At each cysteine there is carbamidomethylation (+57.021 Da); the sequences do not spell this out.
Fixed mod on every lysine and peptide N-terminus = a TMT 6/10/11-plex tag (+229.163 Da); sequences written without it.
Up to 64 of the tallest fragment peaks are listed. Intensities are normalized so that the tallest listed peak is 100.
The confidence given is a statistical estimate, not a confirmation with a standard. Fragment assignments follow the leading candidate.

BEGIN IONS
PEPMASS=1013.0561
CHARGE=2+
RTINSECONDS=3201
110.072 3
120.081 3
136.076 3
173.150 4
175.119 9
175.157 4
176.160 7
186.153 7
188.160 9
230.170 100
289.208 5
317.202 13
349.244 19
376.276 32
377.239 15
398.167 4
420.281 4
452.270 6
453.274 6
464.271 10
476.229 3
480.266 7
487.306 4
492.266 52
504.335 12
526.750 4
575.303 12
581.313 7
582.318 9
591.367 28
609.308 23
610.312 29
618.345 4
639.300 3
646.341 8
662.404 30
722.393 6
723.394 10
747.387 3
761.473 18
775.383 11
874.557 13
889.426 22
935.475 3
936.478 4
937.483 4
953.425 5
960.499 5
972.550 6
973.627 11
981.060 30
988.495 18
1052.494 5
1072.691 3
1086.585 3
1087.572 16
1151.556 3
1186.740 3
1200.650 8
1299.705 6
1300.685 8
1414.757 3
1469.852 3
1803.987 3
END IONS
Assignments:
376.276,y1 +K
504.335,y2 +Q
591.367,y3 +S
662.404,y4 +A
761.473,y5 +V
874.557,y6 +I
973.627,y7 +V
1072.691,y8 +V
1186.740,y9 +N
377.239,b1 +F
492.266,b2 +D
639.300,b3 +M[+15.9949]
953.425,b6 +AEN
1052.494,b7 +V
1151.556,b8 +V
1469.852,y12-CH4SO
575.303,b3-CH4SO
646.341,b4-CH4SO
775.383,b5-CH4SO
889.426,b6-CH4SO
988.495,b7-CH4SO
1200.650,b9-CH4SO
349.244,a1
464.271,a2
981.060,prec-CH4SO²⁺
120.081,imm F
230.170,intact tag
Ranking:
1. FDM[+15.9949]AENVVIVASQK (99%)
PTMs: oxidation on M3
Elemental formula: C84[13C]8H151N19[15N]2O27S
Precursor error: -2.1 ppm
Intensity explained: 66%
Cleavages seen: 12 of 13
From protein: E3 ubiquitin-protein ligase HUWE1 (Huwe1, Q7TMY8)
Position in protein: 3685-3698
Neutral mass: 2024.098 Da
Stretches of unproven order: A4-E5

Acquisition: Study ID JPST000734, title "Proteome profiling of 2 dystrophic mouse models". Sample: Mus musculus. Recorded for this sample: strain: C57BL/6 background; material: tibialis anterior muscle; health: mixed: healthy and Duchenne muscular dystrophy models; time: 16 weeks of age; multiplexed genotypes: wild type, mdx, mdx52 (3 mice each); fraction: IEF fraction 37. Protease: trypsin. Instrument: Q Exactive (fragmentation by HCD).